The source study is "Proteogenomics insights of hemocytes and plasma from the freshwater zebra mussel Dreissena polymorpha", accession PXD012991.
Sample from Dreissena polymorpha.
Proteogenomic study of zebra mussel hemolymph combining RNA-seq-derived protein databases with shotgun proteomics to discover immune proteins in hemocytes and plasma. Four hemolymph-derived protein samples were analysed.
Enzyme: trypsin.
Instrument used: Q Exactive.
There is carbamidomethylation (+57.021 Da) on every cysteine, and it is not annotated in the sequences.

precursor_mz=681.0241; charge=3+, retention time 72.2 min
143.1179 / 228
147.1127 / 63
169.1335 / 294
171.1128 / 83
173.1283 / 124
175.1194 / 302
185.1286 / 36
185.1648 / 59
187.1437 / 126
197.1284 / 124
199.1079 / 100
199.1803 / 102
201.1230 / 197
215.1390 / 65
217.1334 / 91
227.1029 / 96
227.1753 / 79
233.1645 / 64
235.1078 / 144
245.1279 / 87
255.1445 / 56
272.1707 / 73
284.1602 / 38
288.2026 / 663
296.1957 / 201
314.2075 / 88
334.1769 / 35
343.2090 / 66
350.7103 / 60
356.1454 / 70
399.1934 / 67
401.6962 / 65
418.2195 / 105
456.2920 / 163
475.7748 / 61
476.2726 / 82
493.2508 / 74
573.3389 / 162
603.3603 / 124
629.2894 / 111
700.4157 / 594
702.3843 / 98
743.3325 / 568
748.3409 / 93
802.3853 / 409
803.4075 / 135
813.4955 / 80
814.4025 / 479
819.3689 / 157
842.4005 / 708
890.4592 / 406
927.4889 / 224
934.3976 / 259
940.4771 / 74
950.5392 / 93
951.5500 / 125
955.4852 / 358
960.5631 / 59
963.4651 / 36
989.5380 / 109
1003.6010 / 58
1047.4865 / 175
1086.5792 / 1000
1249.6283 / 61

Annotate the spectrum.
175.1194 y1 +R
288.2026 y2 +L
573.3389 y5 +GID
702.3843 y6 +E
890.4592 y8 +ST
1086.5792 y10 +PV
629.2894 b5
743.3325 b6 +N
842.4005 b7 +V
955.4852 b8 +I
201.1230 a2
814.4025 a7
927.4889 a8
143.1179 int. GI-CO
169.1335 int. PV-CO
171.1128 int. GI
197.1284 int. PV
284.1602 int. PVS

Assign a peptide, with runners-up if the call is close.
DLRDENVIPVSTEGIDLR
Probability correct: 0.99

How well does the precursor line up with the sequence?
+0.8 ppm, based on a calculated m/z of 681.0235.